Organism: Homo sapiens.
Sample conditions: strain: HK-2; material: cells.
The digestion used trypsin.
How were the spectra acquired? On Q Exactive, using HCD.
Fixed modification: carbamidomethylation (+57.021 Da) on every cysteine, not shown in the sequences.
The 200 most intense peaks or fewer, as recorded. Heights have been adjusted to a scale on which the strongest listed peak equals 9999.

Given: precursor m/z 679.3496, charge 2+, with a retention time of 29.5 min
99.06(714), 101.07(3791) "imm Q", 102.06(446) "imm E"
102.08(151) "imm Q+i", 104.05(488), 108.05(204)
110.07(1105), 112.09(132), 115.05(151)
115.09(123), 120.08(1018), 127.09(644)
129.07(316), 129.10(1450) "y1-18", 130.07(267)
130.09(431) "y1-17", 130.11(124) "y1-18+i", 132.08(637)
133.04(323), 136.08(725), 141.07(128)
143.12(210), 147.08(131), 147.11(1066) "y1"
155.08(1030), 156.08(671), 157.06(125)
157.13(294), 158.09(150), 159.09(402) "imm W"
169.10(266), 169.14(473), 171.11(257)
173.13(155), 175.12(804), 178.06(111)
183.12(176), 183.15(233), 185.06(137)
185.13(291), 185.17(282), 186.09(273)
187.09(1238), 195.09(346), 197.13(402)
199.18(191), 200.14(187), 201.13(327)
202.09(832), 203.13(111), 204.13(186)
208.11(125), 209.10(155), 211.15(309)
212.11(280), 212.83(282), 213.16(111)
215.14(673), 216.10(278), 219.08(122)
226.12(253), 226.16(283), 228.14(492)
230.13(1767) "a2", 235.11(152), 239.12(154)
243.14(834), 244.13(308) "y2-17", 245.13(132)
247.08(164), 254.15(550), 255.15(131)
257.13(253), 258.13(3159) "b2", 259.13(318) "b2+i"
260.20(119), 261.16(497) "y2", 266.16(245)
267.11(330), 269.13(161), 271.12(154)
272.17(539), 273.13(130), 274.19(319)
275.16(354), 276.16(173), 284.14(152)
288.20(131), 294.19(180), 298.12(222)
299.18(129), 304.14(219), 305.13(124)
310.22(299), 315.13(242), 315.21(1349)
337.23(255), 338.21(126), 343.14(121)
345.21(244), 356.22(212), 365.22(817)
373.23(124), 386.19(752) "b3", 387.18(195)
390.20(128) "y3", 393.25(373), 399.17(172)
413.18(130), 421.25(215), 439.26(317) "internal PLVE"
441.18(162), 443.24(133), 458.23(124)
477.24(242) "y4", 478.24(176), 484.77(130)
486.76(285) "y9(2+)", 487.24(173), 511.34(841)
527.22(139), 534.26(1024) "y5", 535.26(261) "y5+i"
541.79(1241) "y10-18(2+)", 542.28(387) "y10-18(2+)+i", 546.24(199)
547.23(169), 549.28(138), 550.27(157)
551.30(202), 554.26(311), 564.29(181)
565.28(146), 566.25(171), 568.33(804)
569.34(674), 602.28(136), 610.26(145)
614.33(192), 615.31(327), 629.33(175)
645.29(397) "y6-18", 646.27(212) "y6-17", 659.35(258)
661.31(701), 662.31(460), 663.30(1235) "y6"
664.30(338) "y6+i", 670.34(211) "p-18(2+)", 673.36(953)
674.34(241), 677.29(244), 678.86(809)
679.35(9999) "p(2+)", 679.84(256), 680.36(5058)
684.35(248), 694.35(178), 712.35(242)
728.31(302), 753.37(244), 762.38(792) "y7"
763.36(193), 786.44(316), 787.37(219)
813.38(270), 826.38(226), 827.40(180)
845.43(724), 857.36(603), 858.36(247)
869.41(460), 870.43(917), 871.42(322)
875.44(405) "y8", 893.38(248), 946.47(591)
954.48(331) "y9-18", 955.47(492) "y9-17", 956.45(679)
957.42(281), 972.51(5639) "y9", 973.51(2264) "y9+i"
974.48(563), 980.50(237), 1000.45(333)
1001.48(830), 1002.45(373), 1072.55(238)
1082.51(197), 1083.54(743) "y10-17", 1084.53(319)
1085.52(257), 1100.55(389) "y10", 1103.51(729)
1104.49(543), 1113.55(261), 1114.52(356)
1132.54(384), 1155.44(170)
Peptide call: AWQPLVEGSENK (prob. 0.99)
PTMs: none | Precursor error: +12.7 ppm | Backbone bonds with an ion: 10 of 11 | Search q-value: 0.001 | From protein: Supervillin (SVIL, O95425) | Location: 930-941 | Termini: one end was not made by the enzyme